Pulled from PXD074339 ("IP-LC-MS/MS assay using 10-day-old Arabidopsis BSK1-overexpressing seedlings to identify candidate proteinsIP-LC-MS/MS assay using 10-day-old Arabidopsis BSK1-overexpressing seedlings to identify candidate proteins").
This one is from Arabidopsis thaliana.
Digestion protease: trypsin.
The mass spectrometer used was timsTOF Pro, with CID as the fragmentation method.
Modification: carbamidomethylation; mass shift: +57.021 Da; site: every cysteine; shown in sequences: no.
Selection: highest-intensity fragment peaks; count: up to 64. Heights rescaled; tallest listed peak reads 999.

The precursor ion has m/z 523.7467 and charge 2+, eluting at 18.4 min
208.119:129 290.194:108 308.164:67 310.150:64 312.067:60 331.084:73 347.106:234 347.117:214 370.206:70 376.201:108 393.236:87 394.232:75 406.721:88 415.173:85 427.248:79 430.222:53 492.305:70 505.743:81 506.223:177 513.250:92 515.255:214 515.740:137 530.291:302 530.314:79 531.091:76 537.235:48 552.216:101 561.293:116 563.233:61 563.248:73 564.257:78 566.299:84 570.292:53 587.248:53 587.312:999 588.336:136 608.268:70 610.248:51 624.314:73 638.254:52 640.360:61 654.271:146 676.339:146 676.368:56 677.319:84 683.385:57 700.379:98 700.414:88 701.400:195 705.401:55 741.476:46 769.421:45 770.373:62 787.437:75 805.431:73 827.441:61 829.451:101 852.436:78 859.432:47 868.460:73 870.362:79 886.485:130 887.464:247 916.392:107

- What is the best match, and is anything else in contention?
  CGELGHFAR, very strong

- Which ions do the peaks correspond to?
  393.236 y3 | 530.291 y4 | 587.312 y5 | 829.451 y7 | 347.106 b3 | 654.271 b6 | 376.201 y3-NH3 | 570.292 y5-NH3 | 868.460 y8-H2O

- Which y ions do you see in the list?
  y3, y4, y5 and y7.

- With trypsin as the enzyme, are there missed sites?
  No site was missed.

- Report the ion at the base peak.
  The m/z 587.312 peak is y5, meaning the last 5 residues (GHFAR), charge 1+.

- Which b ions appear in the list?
  b3 and b6.